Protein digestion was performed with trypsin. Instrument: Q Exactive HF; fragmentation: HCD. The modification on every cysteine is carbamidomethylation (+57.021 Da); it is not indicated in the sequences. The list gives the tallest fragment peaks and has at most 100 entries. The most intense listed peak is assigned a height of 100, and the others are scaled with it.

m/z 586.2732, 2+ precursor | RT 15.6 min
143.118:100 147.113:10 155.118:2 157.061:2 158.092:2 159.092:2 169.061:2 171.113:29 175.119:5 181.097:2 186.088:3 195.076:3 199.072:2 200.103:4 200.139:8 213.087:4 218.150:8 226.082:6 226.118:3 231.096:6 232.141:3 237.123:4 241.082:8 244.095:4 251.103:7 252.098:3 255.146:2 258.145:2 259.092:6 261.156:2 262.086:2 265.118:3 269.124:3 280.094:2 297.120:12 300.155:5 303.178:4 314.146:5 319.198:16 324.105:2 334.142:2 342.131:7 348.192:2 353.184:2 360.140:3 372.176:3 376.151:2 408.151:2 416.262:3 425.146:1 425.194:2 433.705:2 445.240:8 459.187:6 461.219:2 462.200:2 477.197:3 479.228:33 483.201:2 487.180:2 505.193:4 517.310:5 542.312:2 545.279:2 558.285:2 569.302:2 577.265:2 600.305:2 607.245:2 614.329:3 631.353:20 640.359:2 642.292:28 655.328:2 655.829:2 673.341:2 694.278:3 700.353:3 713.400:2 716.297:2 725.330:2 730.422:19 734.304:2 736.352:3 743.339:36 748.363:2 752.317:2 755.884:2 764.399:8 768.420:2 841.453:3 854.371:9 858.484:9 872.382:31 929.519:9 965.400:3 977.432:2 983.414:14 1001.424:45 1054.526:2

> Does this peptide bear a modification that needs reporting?
None.

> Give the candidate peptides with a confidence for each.
1. GIEETYCTAK	99%

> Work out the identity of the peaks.
a2 143.118 | y1 147.113 | b2 171.113 | y2-H2O 200.139 | internal ET-H2O 213.087 | y2 218.150 | internal ET 231.096 | internal TY-CO 237.123 | internal EE-H2O 241.082 | internal EE 259.092 | internal CT 262.086 | internal TY 265.118 | b3 300.155 | y3 319.198 | internal EET-H2O 342.131 | internal EET 360.140 | y6^2 372.176 | internal TYC 425.146 | y4-H2O 461.219 | y4-NH3 462.200 | y4 479.228 | prec-H2O^2 577.265 | y5 642.292 | y6-H2O 725.330 | y6 743.339 | y7-H2O 854.371 | y7 872.382 | y8-H2O 983.414 | y8 1001.424